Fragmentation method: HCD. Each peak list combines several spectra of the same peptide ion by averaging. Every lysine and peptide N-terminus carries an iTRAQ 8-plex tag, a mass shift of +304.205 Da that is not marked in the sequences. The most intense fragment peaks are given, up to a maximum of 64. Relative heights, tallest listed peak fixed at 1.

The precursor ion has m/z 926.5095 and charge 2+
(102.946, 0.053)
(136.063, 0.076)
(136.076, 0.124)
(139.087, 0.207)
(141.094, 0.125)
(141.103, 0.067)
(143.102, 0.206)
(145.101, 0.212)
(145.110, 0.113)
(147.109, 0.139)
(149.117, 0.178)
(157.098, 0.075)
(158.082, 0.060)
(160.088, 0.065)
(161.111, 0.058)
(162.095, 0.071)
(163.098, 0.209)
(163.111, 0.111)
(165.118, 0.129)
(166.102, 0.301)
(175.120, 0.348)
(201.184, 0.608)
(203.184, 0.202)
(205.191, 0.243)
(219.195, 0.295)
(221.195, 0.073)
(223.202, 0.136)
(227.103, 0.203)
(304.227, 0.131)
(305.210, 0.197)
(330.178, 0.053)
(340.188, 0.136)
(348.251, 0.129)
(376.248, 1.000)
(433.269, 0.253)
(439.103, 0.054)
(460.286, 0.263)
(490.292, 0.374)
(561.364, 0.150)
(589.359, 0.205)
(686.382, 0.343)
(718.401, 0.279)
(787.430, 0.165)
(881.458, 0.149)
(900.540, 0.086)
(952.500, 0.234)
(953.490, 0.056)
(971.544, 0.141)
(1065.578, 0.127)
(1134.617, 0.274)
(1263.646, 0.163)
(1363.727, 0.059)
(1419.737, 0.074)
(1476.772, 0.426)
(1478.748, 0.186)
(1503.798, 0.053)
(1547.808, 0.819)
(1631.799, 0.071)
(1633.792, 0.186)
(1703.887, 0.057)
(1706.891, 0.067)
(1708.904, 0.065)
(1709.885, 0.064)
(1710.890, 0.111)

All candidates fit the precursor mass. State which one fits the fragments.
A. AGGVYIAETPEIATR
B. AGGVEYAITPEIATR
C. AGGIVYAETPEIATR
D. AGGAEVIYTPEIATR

B, sequence AGGVEYAITPEIATR.

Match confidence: 99%
Matched peaks: 136.076 is imm(Y), 157.098 is internal GV, 175.120 is y1, 227.103 is internal PE, 305.210 is whole tag, 330.178 is y3-NH3, 340.188 is internal PEI, 348.251 is a1, 376.248 is b1, 433.269 is b2, 460.286 is y4, 490.292 is b3, 561.364 is a4, 589.359 is b4, 686.382 is y6, 718.401 is b5, 787.430 is y7, 881.458 is b6, 952.500 is b7, 953.490 is b7 13C, 971.544 is y9, 1065.578 is b8, 1134.617 is y10, 1419.737 is y13, 1476.772 is y14